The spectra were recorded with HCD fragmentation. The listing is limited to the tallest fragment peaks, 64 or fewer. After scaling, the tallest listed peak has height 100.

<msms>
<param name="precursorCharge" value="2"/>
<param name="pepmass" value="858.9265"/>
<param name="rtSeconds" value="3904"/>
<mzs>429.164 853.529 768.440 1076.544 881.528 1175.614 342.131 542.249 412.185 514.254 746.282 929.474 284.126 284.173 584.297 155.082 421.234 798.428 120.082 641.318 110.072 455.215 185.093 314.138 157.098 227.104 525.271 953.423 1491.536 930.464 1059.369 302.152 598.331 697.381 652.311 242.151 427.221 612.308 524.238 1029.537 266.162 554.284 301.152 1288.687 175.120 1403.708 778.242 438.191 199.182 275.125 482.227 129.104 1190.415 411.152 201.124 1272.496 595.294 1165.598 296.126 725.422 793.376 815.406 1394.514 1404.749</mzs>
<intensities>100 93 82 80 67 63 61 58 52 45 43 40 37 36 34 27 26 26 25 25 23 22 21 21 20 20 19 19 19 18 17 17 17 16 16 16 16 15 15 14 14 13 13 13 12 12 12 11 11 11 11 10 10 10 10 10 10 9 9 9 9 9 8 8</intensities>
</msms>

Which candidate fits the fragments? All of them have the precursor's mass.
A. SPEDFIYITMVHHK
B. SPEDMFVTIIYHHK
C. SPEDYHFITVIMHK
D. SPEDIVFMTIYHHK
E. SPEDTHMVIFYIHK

SPEDIVFMTIYHHK, labeled D. The b and y ion matches total 8 for A, 10 for B, 7 for C, 16 for D and 7 for E.

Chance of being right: 0.99
Fragment assignments:
284.173 → y2
421.234 → y3
584.297 → y4
697.381 → y5
798.428 → y6
929.474 → y7
1076.544 → y8
1175.614 → y9
1288.687 → y10
1403.708 → y11
815.406 → y13++
185.093 → b2
314.138 → b3
429.164 → b4
542.249 → b5
641.318 → b6
129.104 → y1-H2O
266.162 → y2-H2O
296.126 → b3-H2O
411.152 → b4-H2O
524.238 → b5-H2O
157.098 → a2
514.254 → a5
227.104 → internal-PE
275.125 → internal-HH
342.131 → internal-PED
438.191 → internal-YHH
455.215 → internal-PEDI
554.284 → internal-PEDIV
110.072 → imm H
120.082 → imm F